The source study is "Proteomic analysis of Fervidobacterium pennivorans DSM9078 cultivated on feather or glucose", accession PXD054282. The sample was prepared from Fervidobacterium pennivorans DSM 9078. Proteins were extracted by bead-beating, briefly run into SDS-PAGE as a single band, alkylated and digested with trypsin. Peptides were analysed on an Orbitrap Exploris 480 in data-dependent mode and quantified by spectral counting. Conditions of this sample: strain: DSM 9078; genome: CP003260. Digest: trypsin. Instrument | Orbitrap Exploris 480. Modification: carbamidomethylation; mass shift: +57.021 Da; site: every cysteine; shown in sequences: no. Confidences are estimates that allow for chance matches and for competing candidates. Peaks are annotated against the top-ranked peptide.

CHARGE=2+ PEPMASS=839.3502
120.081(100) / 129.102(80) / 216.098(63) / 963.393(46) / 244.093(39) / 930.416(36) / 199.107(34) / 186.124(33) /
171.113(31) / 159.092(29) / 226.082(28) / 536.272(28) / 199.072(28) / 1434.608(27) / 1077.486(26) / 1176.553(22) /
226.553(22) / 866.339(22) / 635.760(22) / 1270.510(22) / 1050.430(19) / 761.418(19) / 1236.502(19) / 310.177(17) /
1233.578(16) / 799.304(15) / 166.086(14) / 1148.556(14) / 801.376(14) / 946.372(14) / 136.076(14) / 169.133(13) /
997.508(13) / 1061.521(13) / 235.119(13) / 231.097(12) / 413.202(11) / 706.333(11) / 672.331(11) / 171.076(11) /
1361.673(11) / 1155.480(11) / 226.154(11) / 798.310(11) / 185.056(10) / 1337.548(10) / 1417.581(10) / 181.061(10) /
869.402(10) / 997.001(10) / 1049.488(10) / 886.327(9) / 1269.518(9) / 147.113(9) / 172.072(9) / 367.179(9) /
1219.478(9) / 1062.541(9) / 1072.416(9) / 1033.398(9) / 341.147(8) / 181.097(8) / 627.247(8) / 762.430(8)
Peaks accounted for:
m/z 120.081: F immonium
m/z 136.076: Y immonium
m/z 159.092: W immonium
m/z 166.086: y1
m/z 216.098: a2
m/z 226.082: b2-H2O
m/z 244.093: b2
m/z 341.147: b3
m/z 706.333: int. PTWSPH
m/z 866.339: y7
m/z 946.372: y8-NH3
m/z 963.393: y8
m/z 1033.398: y9-NH3
m/z 1050.430: y9
m/z 1219.478: y10-NH3
m/z 1236.502: y10
m/z 1337.548: y11
m/z 1417.581: y12-NH3
m/z 1434.608: y12
Possible sequences:
1. NEPTWSPHYDNGNF [99%]
Mods: none
Formula: C75H96N20O25
Precursor error: +0.2 ppm
Explained intensity: 39%
Bond coverage: 7 of 13
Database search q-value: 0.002
Protein match: Large ribosomal subunit protein uL13 (rplM, H9U9R4)
Residues: 45-58
Protein's organism: Fervidobacterium pennivorans
Termini: one end was not made by the enzyme